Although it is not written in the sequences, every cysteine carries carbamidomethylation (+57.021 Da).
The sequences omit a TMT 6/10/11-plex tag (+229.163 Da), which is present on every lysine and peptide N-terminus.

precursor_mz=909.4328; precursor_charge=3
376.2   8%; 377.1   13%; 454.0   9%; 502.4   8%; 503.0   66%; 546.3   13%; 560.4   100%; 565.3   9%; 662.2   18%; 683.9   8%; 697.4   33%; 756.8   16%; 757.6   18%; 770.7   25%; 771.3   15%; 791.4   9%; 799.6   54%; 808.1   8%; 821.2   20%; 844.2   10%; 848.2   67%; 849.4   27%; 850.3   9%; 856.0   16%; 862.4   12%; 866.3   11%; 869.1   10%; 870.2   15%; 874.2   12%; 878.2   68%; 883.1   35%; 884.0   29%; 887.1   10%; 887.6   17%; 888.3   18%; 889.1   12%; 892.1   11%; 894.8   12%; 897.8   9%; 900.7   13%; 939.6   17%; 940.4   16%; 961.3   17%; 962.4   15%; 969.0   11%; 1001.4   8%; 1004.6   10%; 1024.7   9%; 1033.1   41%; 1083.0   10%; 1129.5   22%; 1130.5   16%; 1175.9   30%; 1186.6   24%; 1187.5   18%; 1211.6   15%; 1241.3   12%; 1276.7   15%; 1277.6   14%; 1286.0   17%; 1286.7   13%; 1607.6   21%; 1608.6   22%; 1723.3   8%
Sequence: FGRELGDDCNFGPALGEVGEAMR
Chance of being right: 99%
Runners-up: none close
Monoisotopic mass: 2725.2791 Da; Precursor error: -0.9 ppm; Intensity explained: 54%; Bond coverage: 10 of 22; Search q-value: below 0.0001; From protein: Endophilin-A1 (Sh3gl2, Q62420); Location: 100-122; Taxon: Mus musculus; Order not shown by the fragments: F1-E4, L5-D7, C9-N10, P13-A14, G16-E17, V18-M22
Peak labels:
560.4 b8++
848.2 y8
503.0 b7++
799.6 b12++
1033.1 b17++
883.1 b14++
697.4 b10++
1175.9 y22++ or b20++
849.4 y8 isotope
770.7 b11++
1186.6 y12
1129.5 y11
1608.6 y15 isotope
1607.6 y15
662.2 y6
1187.5 y12 isotope
961.3 y9
1130.5 y11 isotope
1276.7 b22++
377.1 b1 or y3
1004.6 y19++
565.3 y11++

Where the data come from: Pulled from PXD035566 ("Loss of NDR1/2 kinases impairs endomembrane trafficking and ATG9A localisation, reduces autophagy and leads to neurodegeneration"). The sample originates from Mus musculus. Recorded for this sample: strain: C57BL/6J background; material: hippocampus; time: postnatal day 20; extract: total proteome (phospho-enrichment flow-through), high-pH reversed-phase fraction; tmt mix: 5 control and 5 Ndr1/2 double knockout hippocampi; fraction: high-pH fraction 4. The proteins were cleaved with trypsin. Tandem mass spectra were obtained on Orbitrap Eclipse by means of CID fragmentation. Fragment m/z values are accurate only to about 0.5.